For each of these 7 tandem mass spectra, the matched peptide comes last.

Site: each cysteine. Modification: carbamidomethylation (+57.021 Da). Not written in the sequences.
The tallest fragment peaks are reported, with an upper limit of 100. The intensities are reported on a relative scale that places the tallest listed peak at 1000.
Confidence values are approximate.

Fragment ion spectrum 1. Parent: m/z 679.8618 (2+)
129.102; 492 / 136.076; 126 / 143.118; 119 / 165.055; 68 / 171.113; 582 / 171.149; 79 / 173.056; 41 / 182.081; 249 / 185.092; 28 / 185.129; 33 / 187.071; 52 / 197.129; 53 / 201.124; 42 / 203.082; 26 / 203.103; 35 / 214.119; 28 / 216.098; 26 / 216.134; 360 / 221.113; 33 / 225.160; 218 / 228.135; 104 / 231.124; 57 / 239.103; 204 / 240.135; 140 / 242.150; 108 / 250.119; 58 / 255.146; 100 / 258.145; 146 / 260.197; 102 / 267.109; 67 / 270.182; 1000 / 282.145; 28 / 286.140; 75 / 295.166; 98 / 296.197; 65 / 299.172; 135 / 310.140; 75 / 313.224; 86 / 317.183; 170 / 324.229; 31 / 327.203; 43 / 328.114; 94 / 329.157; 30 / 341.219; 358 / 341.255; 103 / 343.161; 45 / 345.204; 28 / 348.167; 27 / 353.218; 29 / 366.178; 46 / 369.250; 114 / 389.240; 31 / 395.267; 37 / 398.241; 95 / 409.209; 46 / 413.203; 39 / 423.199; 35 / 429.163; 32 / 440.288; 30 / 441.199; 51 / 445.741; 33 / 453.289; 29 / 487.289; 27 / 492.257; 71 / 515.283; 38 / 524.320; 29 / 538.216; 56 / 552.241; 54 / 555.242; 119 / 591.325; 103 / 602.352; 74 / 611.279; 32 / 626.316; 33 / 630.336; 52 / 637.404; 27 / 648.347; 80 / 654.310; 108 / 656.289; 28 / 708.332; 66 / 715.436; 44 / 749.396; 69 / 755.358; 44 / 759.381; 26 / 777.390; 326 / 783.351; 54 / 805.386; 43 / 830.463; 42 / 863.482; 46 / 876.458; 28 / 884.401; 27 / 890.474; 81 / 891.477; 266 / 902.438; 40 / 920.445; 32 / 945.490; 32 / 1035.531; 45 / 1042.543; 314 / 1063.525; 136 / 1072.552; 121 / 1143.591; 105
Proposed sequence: SKTPDDINVEKL
Probability correct: 90%
Formula: C58H99N15O22 | Intensity explained: 14%
Annotation: 216.134 (b2); 260.197 (y2); 299.172 (b3-H2O); 317.183 (b3); 389.240 (y3); 602.352 (y5); 715.436 (y6); 830.463 (y7); 945.490 (y8); 1042.543 (y9); 1143.591 (y10)

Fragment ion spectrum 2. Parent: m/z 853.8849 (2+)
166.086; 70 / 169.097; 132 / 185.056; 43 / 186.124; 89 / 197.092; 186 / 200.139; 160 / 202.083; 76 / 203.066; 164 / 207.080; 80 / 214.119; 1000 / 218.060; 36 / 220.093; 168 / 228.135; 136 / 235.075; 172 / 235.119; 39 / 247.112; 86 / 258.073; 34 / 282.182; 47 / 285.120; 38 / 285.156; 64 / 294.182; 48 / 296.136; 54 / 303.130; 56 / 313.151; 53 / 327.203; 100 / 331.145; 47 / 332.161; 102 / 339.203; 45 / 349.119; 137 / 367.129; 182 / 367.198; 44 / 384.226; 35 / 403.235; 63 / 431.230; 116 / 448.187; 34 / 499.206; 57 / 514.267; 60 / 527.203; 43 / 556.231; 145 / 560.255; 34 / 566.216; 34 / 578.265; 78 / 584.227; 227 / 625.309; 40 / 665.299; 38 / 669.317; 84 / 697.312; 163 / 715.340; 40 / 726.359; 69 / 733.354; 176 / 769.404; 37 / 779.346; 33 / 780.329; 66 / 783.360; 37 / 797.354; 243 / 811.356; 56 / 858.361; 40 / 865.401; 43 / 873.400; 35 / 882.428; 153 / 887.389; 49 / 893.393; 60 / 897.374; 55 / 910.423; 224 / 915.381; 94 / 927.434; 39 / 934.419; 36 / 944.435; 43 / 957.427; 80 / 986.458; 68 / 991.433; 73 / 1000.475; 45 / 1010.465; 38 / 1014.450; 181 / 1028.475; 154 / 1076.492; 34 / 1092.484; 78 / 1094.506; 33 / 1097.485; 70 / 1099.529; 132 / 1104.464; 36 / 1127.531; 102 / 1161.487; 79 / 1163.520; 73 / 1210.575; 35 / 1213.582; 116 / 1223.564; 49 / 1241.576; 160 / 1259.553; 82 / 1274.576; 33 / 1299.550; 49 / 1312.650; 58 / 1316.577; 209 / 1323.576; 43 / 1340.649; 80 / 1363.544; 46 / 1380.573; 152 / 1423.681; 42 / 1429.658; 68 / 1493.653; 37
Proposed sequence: VNLGCATGHPSFVM[Oxidation]SN
Probability correct: 99%
Formula: C71H111N21O24S2 | Intensity explained: 65%
Annotation: 186.124 (a2); 197.092 (b2-NH3); 200.139 (NL-CO internal); 202.083 (y2-H2O); 203.066 (y2-NH3); 207.080 (M[Oxidation]S-CO internal); 214.119 (b2); 218.060 (GC internal); 220.093 (y2); 228.135 (NL internal); 235.075 (M[Oxidation]S internal); 235.119 (HP internal); 247.112 (VM[Oxidation] internal); 285.156 (NLG internal); 296.136 (TGH internal); 303.130 (y3-CH4SO); 327.203 (b3); 331.145 (LGC internal); 332.161 (PSF internal); 349.119 (y3-H2O); 367.129 (y3); 367.198 (b4-NH3); 384.226 (b4); 431.230 (PSFV internal); 448.187 (y4-H2O); 578.265 (PSFVM[Oxidation] internal); 665.299 (PSFVM[Oxidation]S internal); 733.354 (y7-CH4SO); 779.346 (y7-H2O); 780.329 (y7-NH3); 797.354 (y7); 882.428 (a9); 893.393 (b9-NH3); 910.423 (b9); 927.434 (y9-CH4SO); 934.419 (y8); 991.433 (y9); 1076.492 (b11-H2O); 1092.484 (y10); 1094.506 (b11); 1163.520 (y11); 1213.582 (a12); 1223.564 (b12-H2O); 1241.576 (b12); 1259.553 (y12-CH4SO); 1312.650 (a13); 1316.577 (y13-CH4SO); 1340.649 (b13); 1363.544 (y13-NH3); 1380.573 (y13); 1423.681 (b14-CH4SO); 1429.658 (y14-CH4SO); 1493.653 (y14)

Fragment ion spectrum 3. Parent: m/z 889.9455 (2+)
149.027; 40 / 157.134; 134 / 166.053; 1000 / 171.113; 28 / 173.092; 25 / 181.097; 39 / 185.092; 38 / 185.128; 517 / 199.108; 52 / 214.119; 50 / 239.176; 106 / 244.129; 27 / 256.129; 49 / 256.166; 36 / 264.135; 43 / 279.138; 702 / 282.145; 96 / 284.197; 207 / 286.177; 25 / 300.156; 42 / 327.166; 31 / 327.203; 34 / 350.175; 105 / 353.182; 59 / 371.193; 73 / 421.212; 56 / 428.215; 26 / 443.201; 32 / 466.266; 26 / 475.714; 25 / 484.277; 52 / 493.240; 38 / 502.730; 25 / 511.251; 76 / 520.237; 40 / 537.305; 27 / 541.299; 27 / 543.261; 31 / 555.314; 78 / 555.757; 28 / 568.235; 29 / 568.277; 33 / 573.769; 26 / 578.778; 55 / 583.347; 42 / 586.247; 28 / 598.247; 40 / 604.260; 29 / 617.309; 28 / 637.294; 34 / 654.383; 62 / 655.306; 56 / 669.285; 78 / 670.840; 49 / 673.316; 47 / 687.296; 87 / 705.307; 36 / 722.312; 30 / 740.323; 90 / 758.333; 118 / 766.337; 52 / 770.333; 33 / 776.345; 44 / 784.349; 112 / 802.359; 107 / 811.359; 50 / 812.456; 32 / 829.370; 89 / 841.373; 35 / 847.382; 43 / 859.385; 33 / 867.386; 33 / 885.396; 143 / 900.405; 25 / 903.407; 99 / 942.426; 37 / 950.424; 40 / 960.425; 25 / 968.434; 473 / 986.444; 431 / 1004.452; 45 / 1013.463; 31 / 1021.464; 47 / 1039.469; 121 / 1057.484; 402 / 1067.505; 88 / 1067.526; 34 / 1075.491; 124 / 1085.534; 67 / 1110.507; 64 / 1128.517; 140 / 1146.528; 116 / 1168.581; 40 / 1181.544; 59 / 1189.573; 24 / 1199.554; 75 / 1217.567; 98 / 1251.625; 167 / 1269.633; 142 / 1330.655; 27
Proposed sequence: IAVPTTAGTGSETTAAAIM[Oxidation]
Probability correct: 99%
Formula: C74H127N19O29S | Intensity explained: 38%
Annotation: 157.134 (a2); 166.053 (y1); 185.128 (b2); 214.119 (AAA internal); 244.129 (TAA internal); 256.166 (AAI internal); 279.138 (y2); 282.145 (PTT-H2O internal); 284.197 (b3); 286.177 (y3-CH4SO); 300.156 (PTT internal); 327.203 (AAAI internal); 350.175 (y3); 371.193 (PTTA internal); 421.212 (y4); 428.215 (PTTAG internal); 583.347 (b6); 654.383 (b7); 812.456 (b9); 1168.581 (b13-H2O); 1269.633 (b14-H2O)

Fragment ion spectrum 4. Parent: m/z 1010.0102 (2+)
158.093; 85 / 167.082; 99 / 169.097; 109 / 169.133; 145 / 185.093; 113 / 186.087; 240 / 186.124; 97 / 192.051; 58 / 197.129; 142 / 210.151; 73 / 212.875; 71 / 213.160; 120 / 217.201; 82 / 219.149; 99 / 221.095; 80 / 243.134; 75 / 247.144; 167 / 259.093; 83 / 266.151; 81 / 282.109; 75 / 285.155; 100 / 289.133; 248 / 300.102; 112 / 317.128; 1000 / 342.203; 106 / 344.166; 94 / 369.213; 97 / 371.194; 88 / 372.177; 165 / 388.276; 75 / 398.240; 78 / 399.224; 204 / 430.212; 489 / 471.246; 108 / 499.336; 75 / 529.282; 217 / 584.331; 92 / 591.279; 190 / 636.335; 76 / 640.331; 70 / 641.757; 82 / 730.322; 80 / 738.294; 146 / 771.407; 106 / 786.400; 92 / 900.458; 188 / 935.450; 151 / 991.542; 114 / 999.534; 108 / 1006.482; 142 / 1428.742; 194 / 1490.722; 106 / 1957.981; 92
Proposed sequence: NAMIVIEELAKTDPSVSAM
Probability correct: 99%
Formula: C86H147N21O30S2 | Intensity explained: 61%
Annotation: 158.093 (a2); 167.082 (PS-H2O internal); 185.093 (PS internal); 186.087 (b2); 213.160 (IV internal); 221.095 (y2); 243.134 (IE internal); 259.093 (EE internal); 289.133 (a3); 300.102 (b3-NH3); 317.128 (b3); 342.203 (VIE internal); 371.194 (PSVS internal); 372.177 (IEE internal); 430.212 (b4); 471.246 (VIEE internal); 529.282 (b5); 591.279 (y6); 771.407 (b7); 786.400 (y15-H2O^2); 900.458 (b8); 935.450 (y9); 1006.482 (y10); 1428.742 (b13)

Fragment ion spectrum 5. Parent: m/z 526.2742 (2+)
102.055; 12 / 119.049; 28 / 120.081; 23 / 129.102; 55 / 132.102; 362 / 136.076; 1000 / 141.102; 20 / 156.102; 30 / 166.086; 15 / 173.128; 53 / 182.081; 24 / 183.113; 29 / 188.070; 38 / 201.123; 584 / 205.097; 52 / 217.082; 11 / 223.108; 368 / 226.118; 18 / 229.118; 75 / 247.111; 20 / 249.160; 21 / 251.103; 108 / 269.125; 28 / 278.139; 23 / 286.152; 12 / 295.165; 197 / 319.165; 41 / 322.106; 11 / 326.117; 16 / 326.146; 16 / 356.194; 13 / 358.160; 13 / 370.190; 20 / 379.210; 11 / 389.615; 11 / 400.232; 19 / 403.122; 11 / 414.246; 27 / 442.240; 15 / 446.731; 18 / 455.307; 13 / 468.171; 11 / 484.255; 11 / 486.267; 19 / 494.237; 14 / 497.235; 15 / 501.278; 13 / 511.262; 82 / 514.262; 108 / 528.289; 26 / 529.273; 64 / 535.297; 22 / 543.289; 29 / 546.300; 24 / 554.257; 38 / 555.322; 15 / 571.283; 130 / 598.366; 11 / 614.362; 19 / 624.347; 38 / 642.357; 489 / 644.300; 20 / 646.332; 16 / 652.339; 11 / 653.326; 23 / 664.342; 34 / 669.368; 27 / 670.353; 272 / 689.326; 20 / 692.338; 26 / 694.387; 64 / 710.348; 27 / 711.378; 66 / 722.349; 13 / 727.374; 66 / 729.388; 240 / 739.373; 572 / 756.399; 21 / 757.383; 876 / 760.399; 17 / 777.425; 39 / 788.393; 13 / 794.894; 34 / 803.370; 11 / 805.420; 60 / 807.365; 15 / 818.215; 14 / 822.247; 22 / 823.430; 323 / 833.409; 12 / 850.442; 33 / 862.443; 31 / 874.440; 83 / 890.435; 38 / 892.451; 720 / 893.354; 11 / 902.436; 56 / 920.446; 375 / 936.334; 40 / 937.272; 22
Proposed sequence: DIERGVSYL
Probability correct: 99%
Formula: C46H74N12O16 | Intensity explained: 80%
Annotation: 102.055 (immonium E); 132.102 (y1); 136.076 (immonium Y); 201.123 (a2); 223.108 (SY-CO internal); 229.118 (b2); 251.103 (SY internal); 286.152 (ER internal); 295.165 (y2); 358.160 (b3); 370.190 (b7-H2O^2); 400.232 (RGVS internal); 442.240 (ERGV internal); 486.267 (a4); 497.235 (b4-NH3); 514.262 (b4); 543.289 (a5); 554.257 (b5-NH3); 571.283 (b5); 642.357 (a6); 652.339 (b6-H2O); 653.326 (b6-NH3); 670.353 (b6); 694.387 (y6); 729.388 (a7); 739.373 (b7-H2O); 757.383 (b7); 805.420 (y7-H2O); 823.430 (y7); 892.451 (a8); 902.436 (b8-H2O); 920.446 (b8)

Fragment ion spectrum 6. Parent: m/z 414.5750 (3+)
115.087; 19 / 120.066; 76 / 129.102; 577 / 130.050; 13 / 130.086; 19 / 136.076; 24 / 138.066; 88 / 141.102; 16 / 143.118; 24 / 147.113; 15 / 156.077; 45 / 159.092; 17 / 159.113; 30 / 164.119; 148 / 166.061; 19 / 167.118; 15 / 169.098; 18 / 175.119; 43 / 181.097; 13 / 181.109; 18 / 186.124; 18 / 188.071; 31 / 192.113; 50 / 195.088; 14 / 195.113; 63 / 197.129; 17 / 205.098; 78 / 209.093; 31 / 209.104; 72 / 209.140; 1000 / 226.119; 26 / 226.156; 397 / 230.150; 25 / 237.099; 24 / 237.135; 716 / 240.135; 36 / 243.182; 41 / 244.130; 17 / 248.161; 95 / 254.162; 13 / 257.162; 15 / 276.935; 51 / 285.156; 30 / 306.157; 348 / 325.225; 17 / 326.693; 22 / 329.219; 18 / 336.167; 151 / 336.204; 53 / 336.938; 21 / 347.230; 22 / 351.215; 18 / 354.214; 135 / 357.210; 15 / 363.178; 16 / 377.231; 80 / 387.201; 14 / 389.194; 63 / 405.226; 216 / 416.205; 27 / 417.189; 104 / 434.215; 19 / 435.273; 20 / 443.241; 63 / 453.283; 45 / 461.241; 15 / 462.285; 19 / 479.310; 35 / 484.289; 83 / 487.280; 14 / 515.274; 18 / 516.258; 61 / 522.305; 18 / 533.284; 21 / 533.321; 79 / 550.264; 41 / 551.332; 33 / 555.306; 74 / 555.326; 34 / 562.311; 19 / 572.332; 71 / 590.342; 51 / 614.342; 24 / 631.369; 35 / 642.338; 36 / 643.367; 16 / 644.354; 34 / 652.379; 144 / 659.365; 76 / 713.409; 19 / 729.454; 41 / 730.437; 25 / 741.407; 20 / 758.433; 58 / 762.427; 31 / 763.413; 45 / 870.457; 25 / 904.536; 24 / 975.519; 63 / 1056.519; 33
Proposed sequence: HVPKQPAHVKT
Probability correct: 99%
Formula: C56H92N18O14 | Intensity explained: 50%
Annotation: 120.066 (y1); 209.140 (a2); 230.150 (y2-H2O); 237.135 (b2); 248.161 (y2); 306.157 (PAH internal); 325.225 (VPK internal); 326.693 (y6^2); 329.219 (y3-H2O); 347.230 (y3); 354.214 (PKQ internal); 405.226 (PAHV internal); 434.215 (QPAH internal); 453.283 (VPKQ internal); 462.285 (b4); 484.289 (y4); 522.305 (PKQPA internal); 533.321 (PAHVK internal); 555.326 (y5); 572.332 (b5-H2O); 590.342 (b5); 652.379 (y6); 659.365 (PKQPAH internal); 730.437 (a7); 741.407 (b7-NH3); 758.433 (b7); 762.427 (y7-H2O); 763.413 (y7-NH3)

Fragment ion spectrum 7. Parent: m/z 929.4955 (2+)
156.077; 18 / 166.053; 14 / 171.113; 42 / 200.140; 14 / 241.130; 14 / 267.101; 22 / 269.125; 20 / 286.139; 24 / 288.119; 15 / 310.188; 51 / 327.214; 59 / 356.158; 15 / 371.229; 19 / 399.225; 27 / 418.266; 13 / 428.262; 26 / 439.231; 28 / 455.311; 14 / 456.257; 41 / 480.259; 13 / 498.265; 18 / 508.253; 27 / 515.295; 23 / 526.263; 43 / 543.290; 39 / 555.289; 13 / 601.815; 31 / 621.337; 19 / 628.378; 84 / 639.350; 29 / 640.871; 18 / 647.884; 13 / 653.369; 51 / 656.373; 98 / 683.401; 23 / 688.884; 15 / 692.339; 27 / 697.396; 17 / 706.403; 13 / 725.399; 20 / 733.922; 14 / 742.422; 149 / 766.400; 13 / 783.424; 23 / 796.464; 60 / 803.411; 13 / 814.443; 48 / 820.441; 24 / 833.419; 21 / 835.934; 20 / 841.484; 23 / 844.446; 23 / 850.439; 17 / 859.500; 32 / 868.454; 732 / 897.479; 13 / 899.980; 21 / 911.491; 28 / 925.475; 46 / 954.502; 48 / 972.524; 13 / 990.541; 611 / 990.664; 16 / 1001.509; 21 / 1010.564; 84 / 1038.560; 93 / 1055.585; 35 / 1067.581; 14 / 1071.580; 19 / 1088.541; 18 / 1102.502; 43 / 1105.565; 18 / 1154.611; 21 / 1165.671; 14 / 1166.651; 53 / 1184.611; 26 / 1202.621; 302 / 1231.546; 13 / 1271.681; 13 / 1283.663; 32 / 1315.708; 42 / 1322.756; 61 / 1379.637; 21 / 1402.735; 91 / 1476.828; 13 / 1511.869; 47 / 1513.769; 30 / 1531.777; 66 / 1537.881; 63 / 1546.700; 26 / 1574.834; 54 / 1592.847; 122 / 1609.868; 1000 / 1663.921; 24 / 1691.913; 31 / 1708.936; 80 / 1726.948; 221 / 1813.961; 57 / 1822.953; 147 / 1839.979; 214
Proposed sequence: GIRESLPDGIKRATDVM
Probability correct: 99%
Formula: C78H136N24O26S | Intensity explained: 70%
Annotation: 171.113 (b2); 286.139 (DGI internal); 288.119 (ATD internal); 310.188 (b3-NH3); 327.214 (b3); 428.262 (a4); 439.231 (b4-NH3); 455.311 (GIKR internal); 456.257 (b4); 515.295 (a5); 526.263 (b5-NH3); 543.290 (b5); 601.815 (y11^2); 628.378 (a6); 639.350 (b6-NH3); 653.369 (b12-NH3^2); 656.373 (b6); 688.884 (b13-NH3^2); 692.339 (y6); 697.396 (b13^2); 766.400 (y14^2); 803.411 (y7-NH3); 820.441 (y7); 835.934 (y15-NH3^2); 844.446 (y15^2); 850.439 (b8-H2O); 868.454 (b8); 897.479 (a9); 925.475 (b9); 972.524 (y9-H2O); 990.541 (y9); 1010.564 (a10); 1038.560 (b10); 1088.541 (y10-NH3); 1105.565 (y10); 1166.651 (b11); 1184.611 (y11-H2O); 1202.621 (y11); 1315.708 (y12); 1322.756 (b12); 1402.735 (y13); 1476.828 (b14-H2O); 1513.769 (y14-H2O); 1531.777 (y14); 1592.847 (b15-NH3); 1609.868 (b15); 1691.913 (b16-NH3); 1708.936 (b16)

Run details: Organism of origin: Caenorhabditis elegans. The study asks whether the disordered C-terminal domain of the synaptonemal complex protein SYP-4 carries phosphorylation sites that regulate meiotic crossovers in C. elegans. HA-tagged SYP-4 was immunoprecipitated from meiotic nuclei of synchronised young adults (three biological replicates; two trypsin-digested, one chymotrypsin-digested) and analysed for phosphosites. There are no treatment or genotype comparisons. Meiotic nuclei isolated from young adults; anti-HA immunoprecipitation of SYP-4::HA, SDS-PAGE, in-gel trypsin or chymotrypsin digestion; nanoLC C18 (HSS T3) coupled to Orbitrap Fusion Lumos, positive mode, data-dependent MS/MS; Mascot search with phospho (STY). Protein cleavage by chymotrypsin.